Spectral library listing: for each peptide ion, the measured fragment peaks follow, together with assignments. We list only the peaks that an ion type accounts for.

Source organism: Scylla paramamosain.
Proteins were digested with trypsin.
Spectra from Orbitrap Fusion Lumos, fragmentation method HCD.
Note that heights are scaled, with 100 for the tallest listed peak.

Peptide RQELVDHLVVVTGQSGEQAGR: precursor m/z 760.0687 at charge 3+
picco 101.071: 12 [immonium Q]; picco 110.071: 71 [immonium H]; picco 158.092: 9 [y1-NH3]; picco 175.119: 47 [y1]; picco 439.727: 64 [b7++]; picco 496.269: 20 [b8++];
picco 527.292: 6 [b4]; picco 626.362: 9 [b5]; picco 741.388: 100 [b6]; picco 878.447: 24 [b7]; picco 889.412: 16 [y9]; picco 990.459: 22 [y10];
picco 1089.529: 18 [y11]; picco 1188.597: 20 [y12]; picco 1287.661: 10 [y13]
Certainty: almost certain, 99%